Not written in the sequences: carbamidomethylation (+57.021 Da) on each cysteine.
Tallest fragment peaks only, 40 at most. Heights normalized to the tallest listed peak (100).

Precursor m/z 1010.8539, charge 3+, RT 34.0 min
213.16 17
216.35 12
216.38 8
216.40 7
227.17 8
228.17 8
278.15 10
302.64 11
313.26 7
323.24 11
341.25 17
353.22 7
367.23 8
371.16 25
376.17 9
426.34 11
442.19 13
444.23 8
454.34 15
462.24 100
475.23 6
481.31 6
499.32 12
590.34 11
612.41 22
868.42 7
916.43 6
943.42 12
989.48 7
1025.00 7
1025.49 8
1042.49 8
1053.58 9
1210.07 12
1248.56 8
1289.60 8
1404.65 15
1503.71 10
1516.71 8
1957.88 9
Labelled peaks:
278.15: y2 +MK
462.24: y4 +PS
868.42: y7 +KYD
1248.56: y10 +NHE
1404.65: y12 +GV
1503.71: y13 +V
989.48: y17++
1025.00: y18++ +A
1210.07: y22++
228.17: b2 +KV
341.25: b3 +I
454.34: b4 +I
612.41: b6 +SA
1053.58: b11
444.23: y4-H2O
323.24: b3-H2O
313.26: a3
426.34: a4
213.16: internal VI
227.17: internal II
371.16: internal PSAD
376.17: internal PMF
442.19: internal PSADA
475.23: internal PMFV
Top hit: KVIISAPSADAPMFVVGVNHEKYDPSMK (confidence 0.90)
PTMs: none | Calculated mass: 3029.5354 Da | Explained intensity: 72% | Protein: Glyceraldehyde-3-phosphate dehydrogenase (EmuJ_000254600, A0A087W2E9) | Residues: 117-144 | Measured neutral mass: 3029.540 Da

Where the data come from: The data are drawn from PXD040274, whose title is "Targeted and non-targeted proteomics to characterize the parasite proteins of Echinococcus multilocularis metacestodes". This one is from Echinococcus multilocularis. Experimental condition: material: metacestode vesicle tissue; method: nanoLC C18, Q Exactive, data-dependent label-free. The protease used was trypsin. Fragmentation method: HCD.